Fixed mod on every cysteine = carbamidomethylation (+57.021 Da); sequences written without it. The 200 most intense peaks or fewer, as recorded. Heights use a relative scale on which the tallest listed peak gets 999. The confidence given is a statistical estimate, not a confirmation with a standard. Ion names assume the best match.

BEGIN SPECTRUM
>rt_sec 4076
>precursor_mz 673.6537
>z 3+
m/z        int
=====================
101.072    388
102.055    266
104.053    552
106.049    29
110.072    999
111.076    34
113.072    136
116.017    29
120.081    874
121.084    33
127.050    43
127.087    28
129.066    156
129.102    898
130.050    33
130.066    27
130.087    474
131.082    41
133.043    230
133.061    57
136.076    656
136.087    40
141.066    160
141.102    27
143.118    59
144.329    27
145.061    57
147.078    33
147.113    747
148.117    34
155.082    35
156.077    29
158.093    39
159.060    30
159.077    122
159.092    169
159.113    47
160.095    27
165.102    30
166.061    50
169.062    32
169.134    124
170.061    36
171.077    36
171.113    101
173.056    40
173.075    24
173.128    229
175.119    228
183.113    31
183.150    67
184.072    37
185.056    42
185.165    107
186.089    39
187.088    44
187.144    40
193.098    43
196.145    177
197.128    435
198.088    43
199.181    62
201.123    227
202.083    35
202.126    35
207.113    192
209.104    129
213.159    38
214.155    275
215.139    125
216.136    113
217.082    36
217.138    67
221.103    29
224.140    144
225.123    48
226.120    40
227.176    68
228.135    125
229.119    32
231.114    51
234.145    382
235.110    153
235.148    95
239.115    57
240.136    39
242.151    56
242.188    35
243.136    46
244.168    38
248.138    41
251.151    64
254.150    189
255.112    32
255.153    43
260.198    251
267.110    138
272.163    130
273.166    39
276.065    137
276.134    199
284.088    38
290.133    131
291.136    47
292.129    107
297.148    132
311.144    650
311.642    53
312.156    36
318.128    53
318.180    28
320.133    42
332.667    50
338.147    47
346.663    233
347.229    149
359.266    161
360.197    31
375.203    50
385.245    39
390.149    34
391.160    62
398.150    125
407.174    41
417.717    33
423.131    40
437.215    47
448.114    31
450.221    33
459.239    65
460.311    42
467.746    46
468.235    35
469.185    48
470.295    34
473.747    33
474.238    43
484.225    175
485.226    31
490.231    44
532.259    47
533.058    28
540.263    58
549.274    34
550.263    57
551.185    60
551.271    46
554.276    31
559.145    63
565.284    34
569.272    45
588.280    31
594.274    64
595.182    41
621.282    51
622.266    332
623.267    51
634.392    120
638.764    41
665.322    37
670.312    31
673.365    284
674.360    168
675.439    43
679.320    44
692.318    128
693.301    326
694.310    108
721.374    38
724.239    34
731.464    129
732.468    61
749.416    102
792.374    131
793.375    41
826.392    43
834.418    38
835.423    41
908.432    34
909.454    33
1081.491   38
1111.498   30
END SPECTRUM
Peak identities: y1 +K (147.113), y2 +L (260.198), y3 +V (359.266), y4 2+ +Q (244.168), y5 +F (634.392), y6 +D (749.416), y7 +C (909.454), y9 +GD (1081.491), b2 +QL (242.151), y1-H2O (129.102), y1-NH3 (130.087), y2-H2O (242.188), y4-NH3 (470.295), b2-H2O (224.140), b2-NH3 (225.123), b4-H2O (484.225), b5-H2O (621.282), b5-NH3 (622.266), b5-H2O 2+ (311.144), b6-H2O (692.318), b6-NH3 (693.301), b6-H2O 2+ (346.663), b7-NH3 (792.374), a1 (101.072), a2 (214.155), int. AV-CO (143.118), int. GD-CO (145.061), int. AV (171.113), int. GD (173.056), int. VL-CO (185.165), int. VE-CO (201.123), int. HA (209.104), int. VL (213.159), int. QV (228.135), int. VE (229.119), int. EH-CO (239.115), int. FQ-CO (248.138), int. EH (267.110), int. DC (276.065), int. FQ (276.134), int. EHA (338.147), int. FQV (375.203), int. DFQ (391.160), int. MEH (398.150), int. CDF (423.131), int. EHAV (437.215), int. GDCD (448.114), int. MEHA (469.185), int. DFQV (490.231), imm. E (102.055), imm. M (104.053), imm. H (110.072), imm. F (120.081), imm. C(cam) (133.043), imm. H isotope (111.076), imm. F isotope (121.084), y1 isotope (148.117), int. VE-CO isotope (202.126), b4-H2O isotope (485.226), b5-NH3 isotope (623.267), b6-NH3 isotope (694.310), b7-NH3 isotope (793.375)
First choice: QLMEHAVEGDCDFQVLK (90%)
Theoretical neutral mass: 2017.9237 Da
Intensity explained: 56%
Protein match: Alpha-2-HS-glycoprotein (AHSG, A0ABI7YYG7)
Location: 104-120
Species: Felis catus
Observed mass: 2017.939 Da
Residues whose order the peaks leave open: Q1-L2, M3-E8, G9-D10

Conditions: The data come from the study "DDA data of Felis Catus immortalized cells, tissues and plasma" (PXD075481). Organism: Felis catus. The sample: material: brain tissue; health: healthy. Digest: trypsin. Tandem mass spectra were obtained on Q Exactive HF by means of HCD fragmentation.